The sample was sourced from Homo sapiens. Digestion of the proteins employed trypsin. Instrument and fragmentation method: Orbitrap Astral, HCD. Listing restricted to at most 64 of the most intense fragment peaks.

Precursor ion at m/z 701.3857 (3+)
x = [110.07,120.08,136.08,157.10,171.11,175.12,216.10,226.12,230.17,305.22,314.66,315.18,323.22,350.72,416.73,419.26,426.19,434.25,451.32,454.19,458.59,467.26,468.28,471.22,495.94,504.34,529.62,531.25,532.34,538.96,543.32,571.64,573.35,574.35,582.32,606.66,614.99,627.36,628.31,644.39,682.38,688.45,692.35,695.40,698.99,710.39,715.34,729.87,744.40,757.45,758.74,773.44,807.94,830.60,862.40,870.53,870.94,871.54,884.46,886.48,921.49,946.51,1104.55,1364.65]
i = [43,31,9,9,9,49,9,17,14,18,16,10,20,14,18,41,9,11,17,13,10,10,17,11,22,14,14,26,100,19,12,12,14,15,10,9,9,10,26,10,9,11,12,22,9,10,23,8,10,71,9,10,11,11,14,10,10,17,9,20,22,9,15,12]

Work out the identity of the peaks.
y(1) +R 175.12, y(4) +LQR[+0.9840] 573.35, y(5) +A 644.39, y(7) +NQ 886.48, y(9) +SM 1104.55, b(1) +[+304.2071]-N 419.26, b(2) +I 532.34, b(5) +PAG 757.45, b(6) +L 870.53, y(2)-NH3 315.18, y(5)-NH3 627.36, a(2) 504.34, internal-PAG 226.12, intact tag 305.22

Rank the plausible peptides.
[+304.2071]-NIPAGLQSMNQALQR[+0.9840]R
Confidence in the match: 0.99
Alternative assignments: nothing close